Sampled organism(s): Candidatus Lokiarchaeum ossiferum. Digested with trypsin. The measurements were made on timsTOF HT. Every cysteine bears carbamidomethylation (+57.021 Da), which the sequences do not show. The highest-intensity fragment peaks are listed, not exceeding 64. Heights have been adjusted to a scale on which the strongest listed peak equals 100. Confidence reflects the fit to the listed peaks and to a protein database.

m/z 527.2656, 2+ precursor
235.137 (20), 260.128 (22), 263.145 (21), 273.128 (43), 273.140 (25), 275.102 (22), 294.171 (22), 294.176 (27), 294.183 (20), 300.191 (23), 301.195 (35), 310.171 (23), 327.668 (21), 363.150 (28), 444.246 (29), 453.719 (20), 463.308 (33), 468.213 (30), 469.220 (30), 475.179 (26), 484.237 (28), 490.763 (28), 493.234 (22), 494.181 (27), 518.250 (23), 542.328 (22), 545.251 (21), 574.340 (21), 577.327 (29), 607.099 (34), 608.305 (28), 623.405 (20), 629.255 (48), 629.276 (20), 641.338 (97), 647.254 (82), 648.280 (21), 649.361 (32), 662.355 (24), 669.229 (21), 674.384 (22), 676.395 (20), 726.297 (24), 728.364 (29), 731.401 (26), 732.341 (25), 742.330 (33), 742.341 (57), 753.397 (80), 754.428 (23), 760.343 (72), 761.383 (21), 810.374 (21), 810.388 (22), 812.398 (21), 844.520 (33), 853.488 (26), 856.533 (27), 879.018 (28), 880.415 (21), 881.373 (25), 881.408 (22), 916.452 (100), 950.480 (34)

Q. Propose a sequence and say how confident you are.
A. HYVCSIFK [secure, 99%]

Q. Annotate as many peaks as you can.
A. 294.183 y2; 327.668 y5++; 518.250 precursor-H2O++; 629.255 b5-H2O; 647.254 b5; 742.330 b6-H2O; 753.397 y6; 760.343 b6; 916.452 y7

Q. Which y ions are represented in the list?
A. y2, y5, y6 and y7.